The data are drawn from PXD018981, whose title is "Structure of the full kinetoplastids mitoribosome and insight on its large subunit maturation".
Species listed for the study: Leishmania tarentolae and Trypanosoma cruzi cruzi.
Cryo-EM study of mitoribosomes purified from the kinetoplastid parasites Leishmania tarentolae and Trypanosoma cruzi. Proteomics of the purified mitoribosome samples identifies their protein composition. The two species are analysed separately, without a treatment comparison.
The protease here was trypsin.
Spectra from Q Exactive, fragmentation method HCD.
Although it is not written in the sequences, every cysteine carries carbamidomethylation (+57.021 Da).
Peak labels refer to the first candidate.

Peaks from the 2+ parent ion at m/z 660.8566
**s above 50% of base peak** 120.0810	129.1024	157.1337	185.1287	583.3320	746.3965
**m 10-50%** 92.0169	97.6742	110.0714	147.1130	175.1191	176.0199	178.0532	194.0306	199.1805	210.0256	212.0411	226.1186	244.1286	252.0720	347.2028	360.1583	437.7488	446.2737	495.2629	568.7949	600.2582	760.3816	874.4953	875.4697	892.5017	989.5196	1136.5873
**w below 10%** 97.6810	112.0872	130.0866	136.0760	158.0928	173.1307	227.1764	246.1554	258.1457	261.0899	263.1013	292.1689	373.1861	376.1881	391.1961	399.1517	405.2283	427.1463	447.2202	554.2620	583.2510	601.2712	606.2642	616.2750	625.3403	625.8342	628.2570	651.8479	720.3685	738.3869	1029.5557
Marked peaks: y1 +R 175.1191 | y2 +A 246.1554 | y3 +T 347.2028 | y4 +V 446.2737 | y5 +H 583.3320 | y5^2 292.1689 | y6 +Y 746.3965 | y7 +K 874.4953 | y7^2 437.7488 | y8 +D 989.5196 | y8^2 495.2629 | y9 +F 1136.5873 | y9^2 568.7949 | y10^2 +L 625.3403 | b2 +AL 185.1287 | b4 +FD 447.2202 | b6 +KY 738.3869 | y1-17 158.0928 | b6-18 720.3685 | a2 157.1337 | precursor-18^2 651.8479 | internal DK 244.1286 | internal FD 263.1013 | internal LFD 376.1881 | internal FDK 391.1961 | internal FDKY 554.2620 | H immonium 110.0714 | R-17 immonium 112.0872 | F immonium 120.0810 | Y immonium 136.0760
Likeliest peptide: ALFDKYHVTAR 99%
Modifications: none
Molecular formula: C61H93N17O16
Calculated mass: 1319.6986 Da
Precursor error: +0.0 ppm
Bond coverage: 10 of 10
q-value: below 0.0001
Taxon: Leishmania tarentolae